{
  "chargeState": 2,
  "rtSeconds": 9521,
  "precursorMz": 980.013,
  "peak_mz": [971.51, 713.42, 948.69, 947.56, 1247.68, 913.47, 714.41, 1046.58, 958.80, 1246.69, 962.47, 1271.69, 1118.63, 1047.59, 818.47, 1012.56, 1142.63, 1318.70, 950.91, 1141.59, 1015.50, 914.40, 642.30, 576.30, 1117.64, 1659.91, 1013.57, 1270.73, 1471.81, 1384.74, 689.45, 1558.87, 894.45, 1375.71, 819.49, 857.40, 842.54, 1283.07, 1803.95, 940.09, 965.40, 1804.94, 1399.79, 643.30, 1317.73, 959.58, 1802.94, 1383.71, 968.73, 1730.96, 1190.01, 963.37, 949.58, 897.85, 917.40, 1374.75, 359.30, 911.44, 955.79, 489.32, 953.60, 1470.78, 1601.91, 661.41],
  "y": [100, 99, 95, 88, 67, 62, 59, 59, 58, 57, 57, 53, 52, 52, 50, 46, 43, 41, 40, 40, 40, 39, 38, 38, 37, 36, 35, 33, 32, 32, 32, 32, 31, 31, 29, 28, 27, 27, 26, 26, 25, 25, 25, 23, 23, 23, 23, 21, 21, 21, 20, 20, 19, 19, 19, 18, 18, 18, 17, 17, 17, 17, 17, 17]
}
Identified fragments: 359.30: y3 +ALR | 642.30: y6 +GPE | 713.42: y7 +A | 842.54: y8 +E | 913.47: y9 +A | 1012.56: y10 +V | 1141.59: y11 +E | 1270.73: y12 +E | 1383.71: y13 +I | 1470.78: y14 +S | 489.32: b3 +(+229.16)-ATS | 576.30: b4 +S | 689.45: b5 +I | 818.47: b6 +E | 947.56: b7 +E | 1046.58: b8 +V | 1117.64: b9 +A | 1246.69: b10 +E | 1317.73: b11 +A | 1374.75: b12 +G | 1471.81: b13 +P | 661.41: a5 | 971.51: precursor-H2O^2 | 714.41: y7 13C | 819.49: b6 13C | 914.40: y9 13C | 1013.57: y10 13C
Proposed sequence: (+229.16)-ATSSIEEVAEAGPEALR (99%)
Mods: a TMT 6/10/11-plex tag on the N-terminus
Intensity explained: 48%
Cleavages seen: 12 of 16
Taxon: Rattus norvegicus
Measured neutral mass: 1958.011 Da
Termini: one end was not made by the enzyme
Order taken from the database: A1-S3, A15-R17

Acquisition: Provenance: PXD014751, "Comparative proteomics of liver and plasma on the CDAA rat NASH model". Sample source (organism): Rattus norvegicus. The sample: strain: Han Wistar (RjHan:WI); time: 12 weeks on diet; diet: CDAA and CSAA animals mixed in one TMT plex. Digest: trypsin. Acquisition: CID on Orbitrap Fusion Lumos. The fragment scans are low resolution (about ±0.5 m/z).